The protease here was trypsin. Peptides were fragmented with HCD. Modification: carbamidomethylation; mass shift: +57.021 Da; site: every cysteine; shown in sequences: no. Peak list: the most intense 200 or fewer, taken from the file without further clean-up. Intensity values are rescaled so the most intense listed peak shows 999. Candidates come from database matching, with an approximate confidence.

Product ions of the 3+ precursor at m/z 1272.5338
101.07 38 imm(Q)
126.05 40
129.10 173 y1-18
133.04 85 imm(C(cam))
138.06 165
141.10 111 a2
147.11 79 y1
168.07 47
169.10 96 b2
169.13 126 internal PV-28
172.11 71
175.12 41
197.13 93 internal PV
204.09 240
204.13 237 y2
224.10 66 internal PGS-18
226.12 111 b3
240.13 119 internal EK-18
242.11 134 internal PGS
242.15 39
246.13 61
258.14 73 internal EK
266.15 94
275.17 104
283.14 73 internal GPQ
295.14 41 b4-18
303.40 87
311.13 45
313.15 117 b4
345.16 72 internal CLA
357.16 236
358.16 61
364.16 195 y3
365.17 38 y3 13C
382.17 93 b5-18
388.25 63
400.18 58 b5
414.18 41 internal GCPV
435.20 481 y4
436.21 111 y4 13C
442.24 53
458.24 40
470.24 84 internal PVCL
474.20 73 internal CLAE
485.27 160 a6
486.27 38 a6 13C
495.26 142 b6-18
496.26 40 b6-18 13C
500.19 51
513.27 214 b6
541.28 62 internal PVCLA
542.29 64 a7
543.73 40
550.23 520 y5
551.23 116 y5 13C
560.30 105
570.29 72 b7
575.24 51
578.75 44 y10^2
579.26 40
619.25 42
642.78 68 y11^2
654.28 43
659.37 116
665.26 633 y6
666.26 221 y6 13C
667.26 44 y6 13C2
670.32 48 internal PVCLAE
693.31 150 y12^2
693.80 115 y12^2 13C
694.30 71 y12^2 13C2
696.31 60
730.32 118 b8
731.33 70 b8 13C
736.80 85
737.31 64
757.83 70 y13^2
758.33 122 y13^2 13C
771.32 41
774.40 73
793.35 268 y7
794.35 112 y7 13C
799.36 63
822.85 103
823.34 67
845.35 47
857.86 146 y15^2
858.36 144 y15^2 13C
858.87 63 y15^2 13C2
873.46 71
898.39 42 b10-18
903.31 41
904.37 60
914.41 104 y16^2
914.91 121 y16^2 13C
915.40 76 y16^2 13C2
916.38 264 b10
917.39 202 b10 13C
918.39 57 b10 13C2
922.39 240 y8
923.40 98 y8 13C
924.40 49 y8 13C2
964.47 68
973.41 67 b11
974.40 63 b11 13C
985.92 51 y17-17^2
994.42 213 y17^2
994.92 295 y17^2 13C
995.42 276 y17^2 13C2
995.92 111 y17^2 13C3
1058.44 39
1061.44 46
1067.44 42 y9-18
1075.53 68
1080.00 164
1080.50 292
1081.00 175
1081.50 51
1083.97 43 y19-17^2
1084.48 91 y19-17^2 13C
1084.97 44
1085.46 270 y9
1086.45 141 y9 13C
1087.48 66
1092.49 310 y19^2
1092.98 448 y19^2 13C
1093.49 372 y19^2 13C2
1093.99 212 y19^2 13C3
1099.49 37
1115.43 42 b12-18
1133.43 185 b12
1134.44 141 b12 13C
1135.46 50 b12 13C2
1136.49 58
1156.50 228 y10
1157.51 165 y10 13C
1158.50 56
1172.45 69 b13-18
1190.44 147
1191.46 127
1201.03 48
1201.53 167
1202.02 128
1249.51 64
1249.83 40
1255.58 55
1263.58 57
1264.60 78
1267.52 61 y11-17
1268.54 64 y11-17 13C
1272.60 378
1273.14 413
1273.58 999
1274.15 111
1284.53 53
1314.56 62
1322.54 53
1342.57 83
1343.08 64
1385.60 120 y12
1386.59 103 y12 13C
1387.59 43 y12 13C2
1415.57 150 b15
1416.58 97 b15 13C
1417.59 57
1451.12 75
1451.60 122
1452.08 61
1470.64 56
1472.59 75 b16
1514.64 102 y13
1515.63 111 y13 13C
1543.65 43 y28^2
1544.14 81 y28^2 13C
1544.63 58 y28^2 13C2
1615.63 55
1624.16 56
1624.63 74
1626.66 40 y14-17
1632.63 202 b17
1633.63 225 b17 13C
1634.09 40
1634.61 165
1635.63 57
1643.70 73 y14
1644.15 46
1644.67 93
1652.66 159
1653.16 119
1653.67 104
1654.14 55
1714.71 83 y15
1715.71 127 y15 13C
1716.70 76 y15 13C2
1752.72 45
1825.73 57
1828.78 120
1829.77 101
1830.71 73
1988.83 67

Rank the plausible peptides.
APGSSLGCGEGCGPQGCPVCLAEETQAYEKN[+0.9840]DACGK
ID confidence: firm

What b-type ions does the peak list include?
b2, b3, b4, b5, b6, b7, b8, b10, b11, b12, b15, b16 and b17.

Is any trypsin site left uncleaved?
missed=1; after K30.

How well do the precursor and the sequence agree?
The m/z calculates to 1272.5285, so the error is +4.1 ppm.

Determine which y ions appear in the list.
y1, y2, y3, y4, y5, y6, y7, y8, y9, y10, y11, y12, y13, y14, y15, y16, y17, y19 and y28.